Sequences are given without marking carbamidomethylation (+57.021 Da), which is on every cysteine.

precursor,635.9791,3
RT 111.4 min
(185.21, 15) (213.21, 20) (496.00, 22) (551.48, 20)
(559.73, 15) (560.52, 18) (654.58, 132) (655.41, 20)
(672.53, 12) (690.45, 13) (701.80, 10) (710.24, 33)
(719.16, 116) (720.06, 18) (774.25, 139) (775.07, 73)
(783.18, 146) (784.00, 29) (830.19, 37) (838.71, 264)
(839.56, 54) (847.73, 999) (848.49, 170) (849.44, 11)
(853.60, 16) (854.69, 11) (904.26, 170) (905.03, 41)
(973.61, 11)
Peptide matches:
#1 VLEQEGMEHYLTEISK: 99%
Mods: none; Chemical formula: C83H132N20O29S; Theoretical neutral mass: 1904.9190 Da; Precursor mass error: -1.8 ppm; Protein's organism: Bdellovibrio bacteriovorus; Precursor neutral mass: 1904.915 Da; Order not shown by the fragments: G6-E8, H9-K16
Ion assignments: 496.00: y8²⁺, 654.58: y11²⁺, 719.16: y12²⁺, 783.18: y13²⁺, 847.73: y14²⁺, 904.26: y15²⁺, 213.21: b2, 551.48: y9-H2O²⁺, 838.71: y14-H2O²⁺, 774.25: y13-H2O²⁺ or y13-NH3²⁺

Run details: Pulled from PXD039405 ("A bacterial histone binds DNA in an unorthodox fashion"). The sample: organism: Bdellovibrio bacteriovorus; material: cells; extract: sucrose gradient top fraction (soluble cytosolic proteins); method: LTQ Orbitrap Velos, CID, 120 min stepped gradient. Protein cleavage by trypsin. The spectra were recorded with CID fragmentation. Expect fragment mass errors of up to 0.5 m/z.